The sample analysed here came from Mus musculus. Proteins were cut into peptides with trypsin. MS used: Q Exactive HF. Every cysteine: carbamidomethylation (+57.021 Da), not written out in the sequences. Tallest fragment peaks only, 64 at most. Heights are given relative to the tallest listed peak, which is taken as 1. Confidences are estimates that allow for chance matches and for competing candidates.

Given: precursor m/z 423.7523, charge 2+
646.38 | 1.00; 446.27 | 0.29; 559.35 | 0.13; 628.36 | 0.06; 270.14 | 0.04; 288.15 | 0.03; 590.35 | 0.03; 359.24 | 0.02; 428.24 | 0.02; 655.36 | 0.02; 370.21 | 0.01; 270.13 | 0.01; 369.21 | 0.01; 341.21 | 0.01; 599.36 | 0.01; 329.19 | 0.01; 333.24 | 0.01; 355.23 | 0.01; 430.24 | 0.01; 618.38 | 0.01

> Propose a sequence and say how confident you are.
SLSLSLAR 99%

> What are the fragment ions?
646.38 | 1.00 y6; 446.27 | 0.29 y4; 559.35 | 0.13 y5; 628.36 | 0.06 none; 270.14 | 0.04 b3-H2O; 288.15 | 0.03 none; 590.35 | 0.03 none; 359.24 | 0.02 y3; 428.24 | 0.02 none; 655.36 | 0.02 none; 370.21 | 0.01 none; 270.13 | 0.01 none; 369.21 | 0.01 none; 341.21 | 0.01 none; 599.36 | 0.01 none; 329.19 | 0.01 none; 333.24 | 0.01 none; 355.23 | 0.01 none; 430.24 | 0.01 none; 618.38 | 0.01 none

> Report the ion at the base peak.
That peak, m/z 646.38, is y6: the last 6 residues (SLSLAR), charge 1+.

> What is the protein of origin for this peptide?
Adhesion G-protein coupled receptor V1 (Adgrv1, Q8VHN7), residues 537 to 544.

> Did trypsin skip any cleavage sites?
No.

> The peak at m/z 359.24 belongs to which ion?
That peak, m/z 359.24, is y3: the last 3 residues (LAR), charge 1+.